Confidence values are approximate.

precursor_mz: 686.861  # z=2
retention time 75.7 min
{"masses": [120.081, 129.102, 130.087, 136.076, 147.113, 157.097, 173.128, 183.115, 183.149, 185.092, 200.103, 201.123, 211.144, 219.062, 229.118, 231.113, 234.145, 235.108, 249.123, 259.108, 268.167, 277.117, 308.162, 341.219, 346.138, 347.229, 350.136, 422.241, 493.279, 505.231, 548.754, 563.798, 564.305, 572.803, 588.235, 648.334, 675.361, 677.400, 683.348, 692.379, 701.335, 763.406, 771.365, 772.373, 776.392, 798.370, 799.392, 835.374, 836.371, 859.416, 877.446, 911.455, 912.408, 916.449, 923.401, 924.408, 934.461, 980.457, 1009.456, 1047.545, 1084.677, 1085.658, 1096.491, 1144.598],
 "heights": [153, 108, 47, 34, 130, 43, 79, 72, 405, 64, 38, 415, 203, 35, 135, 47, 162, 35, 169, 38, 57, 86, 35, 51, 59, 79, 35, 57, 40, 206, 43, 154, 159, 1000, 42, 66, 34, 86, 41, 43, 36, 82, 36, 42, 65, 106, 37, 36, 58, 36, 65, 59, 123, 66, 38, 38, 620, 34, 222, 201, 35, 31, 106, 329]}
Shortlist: {"EVPLGTQWDISK": 0.99}
Mods: none
Formula: C62H97N15O20
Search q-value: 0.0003
Source protein: Acetyl-coenzyme A thioesterase (Acot12, Q99NB7)
Taxon: Rattus norvegicus
Neutral mass: 1371.707 Da
Peak assignments: y1-H2O+ = 129.102; y1-NH3+ = 130.087; y1+ = 147.113; int PL-CO = 183.149; a2+ = 201.123; int PL = 211.144; b2+ = 229.118; y2+ = 234.145; int PLG = 268.167; b3-H2O+ = 308.162; y3+ = 347.229; y10-H2O++ = 563.798; y10-H2O++ isotope = 564.305; y10++ = 572.803; y5+ = 648.334; int PLGTQW = 683.348; y6+ = 776.392; y7+ = 877.446; b8+ = 911.455; y8-H2O+ = 916.449; y8+ = 934.461; b9-NH3+ = 1009.456; y9+ = 1047.545; y10+ = 1144.598
Apparently also in the isolation window: EFSPC[Methylthio]AQAAFQK (2+, m/z 686.81): b2+ = 277.117; y3+ = 422.241; y4+ = 493.279; y7+ = 763.406; y8+ = 912.408; y10+ = 1096.491

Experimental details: The specimen is from Rattus norvegicus. The study asks how a spontaneous nonsense mutation in the Tuft1 gene, found in the BXH6 recombinant inbred rat strain, affects glucose and lipid metabolism. Liver proteomes of four wild-type and four Tuft1 mutant BXH6 rats were compared by label-free DDA proteomics. The sample: strain: BXH6 recombinant inbred; material: liver; genotype: Tuft1 nonsense mutant. Digestion of the proteins employed trypsin. How were the spectra acquired? On Orbitrap Exploris 480, using HCD.